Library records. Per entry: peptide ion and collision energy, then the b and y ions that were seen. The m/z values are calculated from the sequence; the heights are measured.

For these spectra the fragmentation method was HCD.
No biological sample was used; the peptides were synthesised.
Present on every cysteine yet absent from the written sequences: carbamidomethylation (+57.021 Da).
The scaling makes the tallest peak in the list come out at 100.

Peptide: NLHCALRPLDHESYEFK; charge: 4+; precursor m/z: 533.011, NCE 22
<peaks>
	147.113; 5 <y1>
	228.134; 14 <b2>
	294.181; 38 <y2>
	365.193; 4 <b3>
	401.685; 2 <y6²⁺>
	433.227; 3 <b7²⁺>
	443.228; 16 <b11³⁺>
	470.214; 8 <y7²⁺>
	486.242; 26 <b12³⁺>
	511.928; 2 <y12³⁺>
	515.253; 8 <b13³⁺>
	535.607; 2 <y13³⁺>
	569.607; 3 <b14³⁺>
	586.287; 4 <y4>
	588.951; 15 <y14³⁺>
	595.809; 14 <b10²⁺>
	612.621; 59 <b15³⁺>
	632.796; 3 <y10²⁺>
	634.637; 100 <y15³⁺>
	661.644; 5 <b16³⁺>
	664.338; 11 <b11²⁺>
	672.332; 3 <y16³⁺>
	673.319; 18 <y5>
	728.859; 1 <b12²⁺>
	802.362; 6 <y6>
	918.428; 3 <b15²⁺>
</peaks>

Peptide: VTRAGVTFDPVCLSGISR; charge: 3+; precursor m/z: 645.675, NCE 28
<peaks>
	175.119; 3 <y1>
	201.123; 3 <b2>
	262.151; 5 <y2>
	343.203; 2 <b7²⁺>
	375.235; 3 <y3>
	396.705; 12 <y7²⁺>
	432.257; 17 <y4>
	474.251; 23 <b9²⁺>
	485.283; 2 <b5>
	494.766; 51 <y9²⁺>
	519.289; 47 <y5>
	522.777; 16 <b10²⁺>
	552.279; 6 <y10²⁺>
	572.311; 4 <b11²⁺>
	584.352; 13 <b6>
	632.373; 34 <y6>
	652.327; 3 <b12²⁺>
	685.399; 14 <b7>
	708.869; 2 <b13²⁺>
	792.403; 100 <y7>
	832.468; 14 <b8>
	891.472; 15 <y8>
	947.495; 84 <b9>
	988.524; 36 <y9>
	1044.547; 4 <b10>
	1103.551; 6 <y10>
	1143.616; 16 <b11>
	1303.646; 2 <b12>
</peaks>

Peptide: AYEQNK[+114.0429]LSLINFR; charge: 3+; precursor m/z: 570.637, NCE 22
<peaks>
	175.119; 2 <y1>
	235.108; 29 <b2>
	275.161; 6 <y4²⁺>
	322.187; 5 <y2>
	331.703; 7 <y5²⁺>
	364.150; 7 <b3>
	375.219; 10 <y6²⁺>
	424.698; 14 <b6²⁺>
	431.761; 5 <y7²⁺>
	436.230; 38 <y3>
	481.241; 15 <b7²⁺>
	492.209; 6 <b4>
	524.757; 12 <b8²⁺>
	549.314; 66 <y4>
	552.830; 6 <y8²⁺>
	581.299; 11 <b9²⁺>
	606.252; 7 <b5>
	609.851; 11 <y9²⁺>
	637.841; 3 <b10²⁺>
	662.398; 36 <y5>
	673.881; 13 <y10²⁺>
	738.402; 64 <y11²⁺>
	749.430; 100 <y6>
	819.934; 8 <y12²⁺>
	848.390; 15 <b6>
	862.515; 14 <y7>
	961.474; 8 <b7>
	1048.506; 5 <b8>
	1161.590; 4 <b9>
</peaks>